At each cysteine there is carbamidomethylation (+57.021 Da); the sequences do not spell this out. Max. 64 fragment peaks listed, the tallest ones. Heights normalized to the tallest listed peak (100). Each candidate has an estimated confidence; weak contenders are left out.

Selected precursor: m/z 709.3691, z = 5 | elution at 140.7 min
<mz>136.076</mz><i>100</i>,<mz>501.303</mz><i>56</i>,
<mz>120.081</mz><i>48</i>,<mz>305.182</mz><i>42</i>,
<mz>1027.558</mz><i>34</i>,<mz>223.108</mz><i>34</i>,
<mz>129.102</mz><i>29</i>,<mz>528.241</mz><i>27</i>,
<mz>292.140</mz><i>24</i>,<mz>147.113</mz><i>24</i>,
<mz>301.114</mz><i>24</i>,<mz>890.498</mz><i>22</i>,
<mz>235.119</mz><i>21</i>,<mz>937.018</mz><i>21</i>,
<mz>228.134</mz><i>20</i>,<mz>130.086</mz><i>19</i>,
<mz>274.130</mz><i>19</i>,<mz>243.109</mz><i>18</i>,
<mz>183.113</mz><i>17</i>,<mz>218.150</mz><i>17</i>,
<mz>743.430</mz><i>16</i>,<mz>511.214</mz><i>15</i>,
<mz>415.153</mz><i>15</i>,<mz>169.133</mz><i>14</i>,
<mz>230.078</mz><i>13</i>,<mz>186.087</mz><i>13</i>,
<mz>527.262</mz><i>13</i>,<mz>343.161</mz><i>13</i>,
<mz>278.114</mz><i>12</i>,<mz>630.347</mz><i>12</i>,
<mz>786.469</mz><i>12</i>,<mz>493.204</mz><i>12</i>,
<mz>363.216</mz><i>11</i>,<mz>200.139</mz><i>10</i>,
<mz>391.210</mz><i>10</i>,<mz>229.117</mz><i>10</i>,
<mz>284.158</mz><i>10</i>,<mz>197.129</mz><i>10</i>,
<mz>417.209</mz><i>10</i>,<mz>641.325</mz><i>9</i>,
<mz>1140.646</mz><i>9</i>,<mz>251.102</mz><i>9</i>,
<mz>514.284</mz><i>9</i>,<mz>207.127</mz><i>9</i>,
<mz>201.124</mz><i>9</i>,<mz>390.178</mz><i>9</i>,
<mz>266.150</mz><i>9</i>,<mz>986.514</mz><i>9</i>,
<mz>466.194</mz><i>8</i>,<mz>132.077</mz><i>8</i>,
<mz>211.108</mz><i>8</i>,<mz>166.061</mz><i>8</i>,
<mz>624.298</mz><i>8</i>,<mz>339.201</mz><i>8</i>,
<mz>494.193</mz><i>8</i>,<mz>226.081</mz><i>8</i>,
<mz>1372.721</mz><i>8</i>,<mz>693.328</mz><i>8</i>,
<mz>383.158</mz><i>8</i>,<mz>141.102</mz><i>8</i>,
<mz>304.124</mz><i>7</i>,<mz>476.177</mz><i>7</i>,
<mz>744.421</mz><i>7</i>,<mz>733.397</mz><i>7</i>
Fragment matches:
mz,ion
136.076,imm Y
501.303,y5
120.081,imm F
305.182,y3
1027.558,y9
223.108,int. SY-28
129.102,y1-18
528.241,b5
292.140,int. GPH
147.113,y1
301.114,int. DGQ
890.498,y8
235.119,int. PH
937.018,y18^2
228.134,b2
130.086,y1-17
243.109,int. NQ
218.150,y2
743.430,y7
511.214,b5-17
169.133,int. PV-28
230.078,int. ND
186.087,int. GQ
527.262,int. HFLE
343.161,b3
278.114,int. YN
630.347,y6
493.204,int. SYNQ
363.216,y7-18^2
200.139,a2
391.210,int. VGPH
284.158,int. PVS
197.129,int. PV
641.325,b6
1140.646,y10
251.102,int. SY
514.284,y9^2
201.124,y2-17
390.178,int. NQF
266.150,int. PVS-18
211.108,b2-17
624.298,b6-17
339.201,int. PAGL
383.158,b4-17
Candidate: LNDGQISYNQFVGPHPAGLVGTHIHFLEPVSAK, probability 90%
Matched intensity: 82%
Bonds covered: 14 of 32
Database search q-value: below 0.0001
Protein match: Na(+)-translocating NADH-quinone reductase subunit A (nqrA, B4EUT4)
Protein positions: 201-233
Species: Proteus mirabilis
Order not fixed by the main ion series: L1-N2, G4-Q5, S7-H15, P16-H23, P29-V30

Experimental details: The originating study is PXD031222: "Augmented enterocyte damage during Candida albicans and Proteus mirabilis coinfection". Organisms in this study: Candida albicans and Proteus mirabilis HI4320. Sample conditions: strain: HI4320; medium: KBM cell culture medium; treatment: none (unconditioned medium); time: 5 h. The digest was prepared with trypsin. Acquired on Q Exactive HF.